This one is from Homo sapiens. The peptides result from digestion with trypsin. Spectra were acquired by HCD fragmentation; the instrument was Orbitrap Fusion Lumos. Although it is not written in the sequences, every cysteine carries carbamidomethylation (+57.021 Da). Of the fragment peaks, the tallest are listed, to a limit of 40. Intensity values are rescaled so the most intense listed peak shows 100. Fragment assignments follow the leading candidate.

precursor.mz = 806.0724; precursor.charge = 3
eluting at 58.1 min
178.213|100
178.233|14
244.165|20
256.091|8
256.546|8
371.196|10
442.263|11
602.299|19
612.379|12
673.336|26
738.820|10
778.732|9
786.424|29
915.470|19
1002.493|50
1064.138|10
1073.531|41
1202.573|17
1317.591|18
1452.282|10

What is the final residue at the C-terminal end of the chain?
K (lysine).

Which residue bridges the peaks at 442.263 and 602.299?
Between the peaks lies a gap of 160.036, matching cysteine (C) with carbamidomethylation, for which the residue mass is 160.031.

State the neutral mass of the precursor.
2415.195 Da. Working: subtract the proton mass 1.00728 from the m/z, then multiply by 3.

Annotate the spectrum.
{"y2": 244.17, "y4": 442.26, "y5": 602.30, "y6": 673.34, "y8": 915.47, "y9": 1002.49, "y10": 1073.53, "y11": 1202.57, "y12": 1317.59, "b5": 612.38, "b7": 786.42, "int. LQE": 371.20}

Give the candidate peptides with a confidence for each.
- KLQELSSK[GG]ADEASELACPTPK (very high)

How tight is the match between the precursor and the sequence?
Theoretical m/z 806.0723; mass error +0.1 ppm.